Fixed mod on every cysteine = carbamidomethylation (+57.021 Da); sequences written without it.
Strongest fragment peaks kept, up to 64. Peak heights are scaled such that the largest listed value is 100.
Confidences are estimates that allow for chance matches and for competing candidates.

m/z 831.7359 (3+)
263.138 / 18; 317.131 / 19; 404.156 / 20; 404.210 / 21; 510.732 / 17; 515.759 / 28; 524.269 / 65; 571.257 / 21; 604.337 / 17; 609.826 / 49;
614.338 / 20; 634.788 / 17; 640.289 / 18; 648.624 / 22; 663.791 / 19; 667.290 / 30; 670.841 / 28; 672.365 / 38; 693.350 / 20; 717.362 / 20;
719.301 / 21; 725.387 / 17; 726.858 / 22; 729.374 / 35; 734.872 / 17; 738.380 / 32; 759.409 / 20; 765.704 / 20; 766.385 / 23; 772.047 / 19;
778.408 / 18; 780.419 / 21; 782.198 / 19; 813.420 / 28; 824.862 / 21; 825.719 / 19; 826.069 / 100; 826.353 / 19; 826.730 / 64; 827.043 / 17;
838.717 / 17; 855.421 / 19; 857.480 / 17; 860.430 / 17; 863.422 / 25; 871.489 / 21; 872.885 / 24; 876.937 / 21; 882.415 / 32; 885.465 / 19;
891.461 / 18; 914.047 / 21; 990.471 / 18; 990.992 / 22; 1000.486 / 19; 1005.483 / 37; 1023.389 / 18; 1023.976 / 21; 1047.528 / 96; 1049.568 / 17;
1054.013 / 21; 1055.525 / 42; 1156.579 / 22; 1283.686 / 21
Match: EKEQCCVSLAAGLPHFSSGIFR, probability 60%
Assigned peaks:
263.138 / 18 (?); 317.131 / 19 (?); 404.156 / 20 (?); 404.210 / 21 (?); 510.732 / 17 (?); 515.759 / 28 (y9-NH3^2); 524.269 / 65 (y9^2); 571.257 / 21 (?); 604.337 / 17 (?); 609.826 / 49 (?);
614.338 / 20 (?); 634.788 / 17 (?); 640.289 / 18 (?); 648.624 / 22 (?); 663.791 / 19 (?); 667.290 / 30 (b12^2); 670.841 / 28 (?); 672.365 / 38 (?); 693.350 / 20 (?); 717.362 / 20 (?);
719.301 / 21 (?); 725.387 / 17 (?); 726.858 / 22 (?); 729.374 / 35 (?); 734.872 / 17 (?); 738.380 / 32 (?); 759.409 / 20 (?); 765.704 / 20 (?); 766.385 / 23 (?); 772.047 / 19 (?);
778.408 / 18 (?); 780.419 / 21 (y15^2); 782.198 / 19 (?); 813.420 / 28 (y7); 824.862 / 21 (?); 825.719 / 19 (p-H2O^3); 826.069 / 100 (p-NH3^3); 826.353 / 19 (?); 826.730 / 64 (?); 827.043 / 17 (?);
838.717 / 17 (?); 855.421 / 19 (?); 857.480 / 17 (?); 860.430 / 17 (?); 863.422 / 25 (?); 871.489 / 21 (?); 872.885 / 24 (?); 876.937 / 21 (?); 882.415 / 32 (?); 885.465 / 19 (?);
891.461 / 18 (?); 914.047 / 21 (?); 990.471 / 18 (?); 990.992 / 22 (?); 1000.486 / 19 (?); 1005.483 / 37 (?); 1023.389 / 18 (?); 1023.976 / 21 (?); 1047.528 / 96 (y9); 1049.568 / 17 (?);
1054.013 / 21 (y19^2); 1055.525 / 42 (?); 1156.579 / 22 (?); 1283.686 / 21 (?)

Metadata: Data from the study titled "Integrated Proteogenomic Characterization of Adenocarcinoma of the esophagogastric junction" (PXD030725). The biological material was derived from Homo sapiens. enzyme=trypsin. Spectra were acquired on autoflex.